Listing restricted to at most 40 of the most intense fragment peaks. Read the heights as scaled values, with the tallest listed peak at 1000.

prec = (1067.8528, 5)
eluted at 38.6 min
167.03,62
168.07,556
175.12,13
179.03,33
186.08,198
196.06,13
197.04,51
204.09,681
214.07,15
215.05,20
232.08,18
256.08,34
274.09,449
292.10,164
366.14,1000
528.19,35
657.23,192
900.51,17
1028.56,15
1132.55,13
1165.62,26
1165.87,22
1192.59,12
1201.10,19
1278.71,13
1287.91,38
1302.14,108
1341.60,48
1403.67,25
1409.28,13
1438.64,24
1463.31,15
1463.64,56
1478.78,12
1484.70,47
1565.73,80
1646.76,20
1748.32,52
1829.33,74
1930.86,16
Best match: FN[+2935.0368]LTETSEAEIHQSFQHLLR
Chance of being right: 90%
Other candidates: none
Modified residues: an N-glycan of composition HexNAc6Hex7NeuAc2 on N2
Calculated monoisotopic mass: 5334.2238 Da
Share of listed intensity explained: 85%
Peaks accounted for:
167.03,62 <n/a>
168.07,556 <ox HexNAc-2H2O>
175.12,13 <y1>
179.03,33 <n/a>
186.08,198 <ox HexNAc-H2O>
196.06,13 <n/a>
197.04,51 <n/a>
204.09,681 <ox HexNAc>
214.07,15 <n/a>
215.05,20 <n/a>
232.08,18 <n/a>
256.08,34 <n/a>
274.09,449 <ox NeuAc-H2O>
292.10,164 <ox NeuAc>
366.14,1000 <ox HexHexNAc>
528.19,35 <ox Hex2HexNAc>
657.23,192 <ox HexHexNAcNeuAc>
900.51,17 <y7>
1028.56,15 <y8>
1132.55,13 <n/a>
1165.62,26 <y9>
1165.87,22 <n/a>
1192.59,12 <n/a>
1201.10,19 <n/a>
1278.71,13 <y10>
1287.91,38 <n/a>
1302.14,108 <Y1 2+>
1341.60,48 <n/a>
1403.67,25 <Y2 2+>
1409.28,13 <n/a>
1438.64,24 <n/a>
1463.31,15 <n/a>
1463.64,56 <n/a>
1478.78,12 <y12>
1484.70,47 <Y3 2+>
1565.73,80 <Y4 2+>
1646.76,20 <Y5 2+>
1748.32,52 <n/a>
1829.33,74 <n/a>
1930.86,16 <n/a>

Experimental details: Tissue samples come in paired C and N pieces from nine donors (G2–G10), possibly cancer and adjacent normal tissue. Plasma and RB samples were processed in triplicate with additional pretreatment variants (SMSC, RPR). Enzyme: trypsin. The fragments were produced by HCD.